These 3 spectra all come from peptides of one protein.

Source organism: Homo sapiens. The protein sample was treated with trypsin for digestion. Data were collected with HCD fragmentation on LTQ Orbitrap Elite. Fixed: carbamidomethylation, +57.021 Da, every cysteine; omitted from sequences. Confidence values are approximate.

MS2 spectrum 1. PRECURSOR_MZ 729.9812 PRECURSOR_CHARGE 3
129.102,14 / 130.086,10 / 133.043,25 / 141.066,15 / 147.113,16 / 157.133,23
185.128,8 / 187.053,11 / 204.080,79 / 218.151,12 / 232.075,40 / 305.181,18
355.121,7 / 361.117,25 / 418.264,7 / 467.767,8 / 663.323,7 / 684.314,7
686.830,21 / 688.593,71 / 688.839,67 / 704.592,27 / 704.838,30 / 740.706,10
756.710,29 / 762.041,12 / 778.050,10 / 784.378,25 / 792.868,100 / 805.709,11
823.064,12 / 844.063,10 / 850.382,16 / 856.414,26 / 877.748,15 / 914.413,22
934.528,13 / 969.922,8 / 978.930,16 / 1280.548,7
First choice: CAEGADPDCYDTRTSALSAK, 0.99
Interpreted peaks: 147.11 y1+ | 218.15 y2+ | 305.18 y3+ | 418.26 y4+ | 934.53 y9+ | 467.77 y9++ | 686.83 y12++ | 792.87 y14++ | 850.38 y15++ | 914.41 y17++ | 978.93 y18++ | 232.08 b2+ | 361.12 b3+ | 129.10 y1-H2O+ | 130.09 y1-NH3+ | 969.92 y18-H2O++ | 133.04 a1+ | 204.08 a2+ | 157.13 internal AL-CO | 185.13 internal AL

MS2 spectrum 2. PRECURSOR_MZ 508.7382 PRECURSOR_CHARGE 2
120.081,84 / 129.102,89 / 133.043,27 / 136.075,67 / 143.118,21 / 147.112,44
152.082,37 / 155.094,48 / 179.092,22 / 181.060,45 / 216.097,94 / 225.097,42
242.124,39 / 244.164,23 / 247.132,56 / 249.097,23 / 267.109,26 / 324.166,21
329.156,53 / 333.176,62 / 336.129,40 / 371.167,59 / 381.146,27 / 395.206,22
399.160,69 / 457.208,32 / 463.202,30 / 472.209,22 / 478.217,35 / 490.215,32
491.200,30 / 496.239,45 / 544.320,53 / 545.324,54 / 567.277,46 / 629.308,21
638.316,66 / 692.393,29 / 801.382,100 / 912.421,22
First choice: SQYAAYGEK, 0.99
Interpreted peaks: 147.11 y1+ | 333.18 y3+ | 496.24 y4+ | 567.28 y5+ | 638.32 y6+ | 801.38 y7+ | 216.10 b2+ | 129.10 y1-H2O+ | 136.08 Y immonium

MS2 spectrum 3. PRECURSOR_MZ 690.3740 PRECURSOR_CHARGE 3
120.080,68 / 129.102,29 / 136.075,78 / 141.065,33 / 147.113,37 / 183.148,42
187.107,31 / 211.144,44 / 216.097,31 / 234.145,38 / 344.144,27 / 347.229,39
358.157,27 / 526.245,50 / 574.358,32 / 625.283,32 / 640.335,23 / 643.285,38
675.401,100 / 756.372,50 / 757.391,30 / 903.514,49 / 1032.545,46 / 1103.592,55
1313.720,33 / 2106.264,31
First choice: ADLEDVLPLAEDITNILSK, 0.99
Interpreted peaks: 147.11 y1+ | 234.15 y2+ | 347.23 y3+ | 574.36 y5+ | 675.40 y6+ | 903.51 y8+ | 1032.55 y9+ | 1103.59 y10+ | 1313.72 y12+ | 643.29 b6+ | 756.37 b7+ | 129.10 y1-H2O+ | 625.28 b6-H2O+ | 183.15 internal LP-CO | 211.14 internal LP | 216.10 internal TN | 344.14 internal EDV

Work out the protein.
Vitamin D-binding protein (GC, P02774).

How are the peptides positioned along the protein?
CAEGADPDCYDTRTSALSAK (75-94), SQYAAYGEK (221-229), ADLEDVLPLAEDITNILSK (246-264).

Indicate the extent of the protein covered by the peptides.
The sequence coverage is 48 of 474 residues, equal to 10%.